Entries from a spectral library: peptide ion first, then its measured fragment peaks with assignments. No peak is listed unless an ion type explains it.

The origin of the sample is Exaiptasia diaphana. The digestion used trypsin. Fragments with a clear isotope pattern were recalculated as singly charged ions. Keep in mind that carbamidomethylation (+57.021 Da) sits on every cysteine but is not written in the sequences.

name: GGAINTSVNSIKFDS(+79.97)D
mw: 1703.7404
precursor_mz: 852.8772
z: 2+
mzs: [120.081, 186.087, 200.139, 201.123, 216.098, 228.134, 271.176, 299.171, 318.094, 396.186, 413.215, 465.163, 496.252, 497.237, 514.263, 563.140, 583.284, 593.257, 682.351, 683.340, 691.232, 706.338, 793.374, 804.316, 891.349, 907.417, 1005.390, 1006.487, 1093.513, 1104.465, 1191.496, 1194.563, 1292.544, 1308.602, 1389.558, 1406.585]
intensities: [10, 68, 32, 7, 30, 36, 83, 52, 27, 11, 8, 11, 19, 30, 9, 31, 18, 78, 10, 8, 85, 10, 35, 10, 26, 77, 68, 54, 100, 27, 36, 75, 39, 97, 18, 77]
annotation: ["F immonium", "b3+", "int. IN-CO", "int. SI", "int. NT", "int. IN", "a4+", "b4+", "y3-H3PO4+", "b5-NH3+", "b5+", "y4-H3PO4+", "b6-H2O+", "b6-NH3+", "b6+", "y4+", "b7-H2O+", "y5-H3PO4+", "b8-H2O+", "b8-NH3+", "y5+", "y6-H3PO4+", "y7-H3PO4+", "y6+", "y7+", "y8-H3PO4+", "y8+", "y9-H3PO4+", "y10-H3PO4+", "y9+", "y10+", "y11-H3PO4+", "y11+", "y12-H3PO4+", "y12-NH3+", "y12+"]
P(correct): 0.99

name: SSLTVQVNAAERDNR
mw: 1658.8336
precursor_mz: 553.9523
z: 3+
mzs: [112.088, 147.077, 158.093, 173.129, 175.072, 175.119, 183.114, 197.129, 200.140, 201.124, 215.140, 228.135, 270.145, 272.137, 289.163, 329.183, 371.193, 404.189, 543.260, 578.283, 743.400, 814.381, 928.425, 1027.487, 1044.519, 1155.554, 1172.580, 1271.650, 1372.693]
intensities: [3, 12, 3, 30, 11, 25, 5, 4, 6, 19, 5, 11, 17, 21, 100, 2, 12, 3, 3, 13, 4, 4, 17, 5, 19, 3, 42, 40, 85]
annotation: ["R-NH3 immonium", "a2+", "y1-NH3+", "int. SL-CO", "b2+", "y1+", "int. SL-H2O", "int. LT-H2O", "int. VQ-CO", "int. SL", "int. LT", "int. VQ", "b3-H2O+", "y2-NH3+", "y2+", "int. TVQ", "b4-H2O+", "y3+", "y4-NH3+", "y10-NH3++", "y13++", "y7-NH3+", "y8-NH3+", "y9-NH3+", "y9+", "y10-NH3+", "y10+", "y11+", "y12+"]
P(correct): 0.99

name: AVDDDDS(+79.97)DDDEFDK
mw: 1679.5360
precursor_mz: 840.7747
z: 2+
mzs: [129.102, 143.118, 147.113, 171.113, 215.102, 231.061, 245.076, 262.140, 286.140, 346.088, 401.166, 409.209, 538.252, 591.710, 653.280, 768.306, 883.337, 952.355, 1050.333, 1067.382, 1165.369, 1182.405, 1280.384, 1297.432, 1395.414, 1412.457, 1510.435]
intensities: [11, 89, 12, 57, 6, 10, 9, 23, 15, 8, 6, 19, 13, 6, 11, 13, 9, 16, 12, 41, 11, 28, 13, 29, 24, 100, 55]
annotation: ["y1-H2O+", "a2+", "y1+", "b2+", "int. VD", "int. DD", "int. DE", "y2+", "b3+", "int. DDD", "b4+", "y3+", "y4+", "y10-H3PO4++", "y5+", "y6+", "y7+", "y8-H3PO4+", "y8+", "y9-H3PO4+", "y9+", "y10-H3PO4+", "y10+", "y11-H3PO4+", "y11+", "y12-H3PO4+", "y12+"]
P(correct): 0.99